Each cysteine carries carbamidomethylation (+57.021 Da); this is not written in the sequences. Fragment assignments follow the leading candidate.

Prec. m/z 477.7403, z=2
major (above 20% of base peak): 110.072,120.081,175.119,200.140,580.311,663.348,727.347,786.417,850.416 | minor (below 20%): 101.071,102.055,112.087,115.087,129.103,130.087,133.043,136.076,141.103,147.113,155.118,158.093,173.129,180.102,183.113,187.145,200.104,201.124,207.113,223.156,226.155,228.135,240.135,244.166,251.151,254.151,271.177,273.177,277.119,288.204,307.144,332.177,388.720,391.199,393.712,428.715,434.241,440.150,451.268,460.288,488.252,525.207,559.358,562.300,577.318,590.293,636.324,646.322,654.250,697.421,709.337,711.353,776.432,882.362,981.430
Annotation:
mz,ion
175.119,y1
288.204,y2
451.268,y3
580.311,y4
727.347,y5
228.135,b2
158.093,y1-NH3
271.177,y2-NH3
434.241,y3-NH3
562.300,y4-H2O
663.348,y5-CH4SO
709.337,y5-H2O
776.432,y6-CH4SO
200.140,a2
440.150,int. M[Oxidation]EY
102.055,E immonium
112.087,R-NH3 immonium
136.076,Y immonium
Possible peptides:
1. NIM[Oxidation]EYLR - 0.99
Modifications: oxidation on M3
Elemental formula: C41H67N11O13S
Theoretical neutral mass: 953.4641 Da
Mass error: +2.1 ppm
Intensity explained: 51%
Cleavages seen: 5 of 6
From protein: Fibrinogen alpha chain (Fga, E9PV24)
Residues: 109-115
Neutral mass: 953.466 Da
Order not fixed by the main ion series: N1-I2

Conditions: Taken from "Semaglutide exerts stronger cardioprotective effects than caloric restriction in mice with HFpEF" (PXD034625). The sample was obtained from Mus musculus. Proteins from plasma digested with trypsin, peptides fractionated offline (Dionex Ultimate 3000), separated by Easy-nLC 1200 and measured on Orbitrap Exploris 480 or Q Exactive HF; DDA library runs, DIA for samples. Experimental condition: material: blood plasma. The peptides result from digestion with trypsin. Fragmentation technique: HCD.